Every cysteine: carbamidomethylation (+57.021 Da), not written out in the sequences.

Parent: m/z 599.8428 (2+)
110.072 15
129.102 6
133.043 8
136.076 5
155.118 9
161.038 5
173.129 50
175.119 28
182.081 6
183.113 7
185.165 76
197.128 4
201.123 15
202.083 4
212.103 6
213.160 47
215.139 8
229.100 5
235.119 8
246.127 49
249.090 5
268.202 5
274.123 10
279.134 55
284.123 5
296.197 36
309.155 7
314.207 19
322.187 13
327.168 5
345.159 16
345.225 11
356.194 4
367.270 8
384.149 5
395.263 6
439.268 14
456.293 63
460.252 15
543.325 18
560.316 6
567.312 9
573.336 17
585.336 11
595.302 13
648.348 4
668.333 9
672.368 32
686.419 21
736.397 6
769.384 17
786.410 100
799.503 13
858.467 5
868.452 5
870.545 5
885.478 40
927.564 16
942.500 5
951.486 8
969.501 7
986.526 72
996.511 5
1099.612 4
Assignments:
- y1 +R, 175.119
- y4 +PLA, 456.293
- y5 +E, 585.336
- y6 +S, 672.368
- y7 +N, 786.410
- y8 +V, 885.478
- y9 +T, 986.526
- y10 +L, 1099.612
- b2 +VL, 213.160
- b3 +T, 314.207
- y4-NH3, 439.268
- y7-NH3, 769.384
- y8-NH3, 868.452
- y9-NH3, 969.501
- b3-H2O, 296.197
- b4-H2O, 395.263
- a2, 185.165
- int TV-CO, 173.129
- int TV-H2O, 183.113
- int LT-H2O, 197.128
- int TV, 201.123
- int NS, 202.083
- int LT, 215.139
Potential peptides: {"VLTVNSEPLAR": "secure, 99%"}
Molecular formula: C52H91N15O17
Calculated monoisotopic mass: 1197.6717 Da
Bond coverage: 8 of 10
From protein: SFRICE_022803 (SFRICE_022803, A0A2H1VS10)
Protein positions: 69-79
Taxon: Spodoptera frugiperda
Neutral mass: 1197.671 Da

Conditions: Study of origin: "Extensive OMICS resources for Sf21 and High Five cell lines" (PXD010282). Organisms in this study: Spodoptera frugiperda and Trichoplusia ni. The sample: strain: Sf21; material: cells; extract: tryptic peptides, high pH reversed-phase prefractionated; method: MaxQuant Andromeda peak list, HCD FTMS. The proteins were cleaved with trypsin. Charge deconvolution was applied to those fragments whose charge was readable.